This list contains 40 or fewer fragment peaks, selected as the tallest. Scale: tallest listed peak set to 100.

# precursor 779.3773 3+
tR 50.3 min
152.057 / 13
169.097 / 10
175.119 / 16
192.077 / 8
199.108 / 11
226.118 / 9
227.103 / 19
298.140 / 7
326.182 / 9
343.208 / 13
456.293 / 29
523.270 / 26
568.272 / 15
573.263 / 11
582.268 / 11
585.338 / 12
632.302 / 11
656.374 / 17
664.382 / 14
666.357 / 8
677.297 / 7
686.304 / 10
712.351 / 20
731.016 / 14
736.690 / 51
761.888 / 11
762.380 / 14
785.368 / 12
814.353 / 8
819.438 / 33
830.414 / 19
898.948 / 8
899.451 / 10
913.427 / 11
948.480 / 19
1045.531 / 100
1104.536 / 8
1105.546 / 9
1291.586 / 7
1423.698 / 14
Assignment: GAPAENHHVGPSHPEYAELPAR
Conf.: high, 99%
Modified residues: none
Precursor mass error: +0.3 ppm
Share of listed intensity explained: 78%
Bond coverage: 14 of 21
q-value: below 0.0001
Source protein: Oligopeptide/dipeptide ABC transporter, periplasmic substrate-binding protein (SPO1659, Q5LSV7)
Protein positions: 415-436
Taxon: Ruegeria pomeroyi
Measured neutral mass: 2335.110 Da
Residues the ladder does not order: G1-A2, A4-N6, G10-H13, P20-A21
Ions assigned:
ion	m/z
y9	1045.531
y20+++	736.690
y7	819.438
y4	456.293
y9++	523.270
y13++	712.351
y8	948.480
y15++	830.414
int PE	227.103
y6	656.374
y1	175.119
y13	1423.698
y3	343.208
y5	585.338
int PE-CO	199.108
b9	913.427
y14++	761.888
int AP	169.097
y16++ isotope	899.451
int PAENHH	686.304
y3-NH3	326.182
b3	226.118
b8	814.353
y20++	1104.536
y16++	898.948
int PAE	298.140
b7	677.297
b13	1291.586

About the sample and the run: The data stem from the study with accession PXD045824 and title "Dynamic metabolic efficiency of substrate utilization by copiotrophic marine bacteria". Organisms in this study: Alteromonas macleodii and Ruegeria pomeroyi DSS-3. Conditions of this sample: strain: DSS-3; material: cells; medium: glucose + acetate. The proteins had been digested by trypsin. MS/MS acquired on Orbitrap Fusion.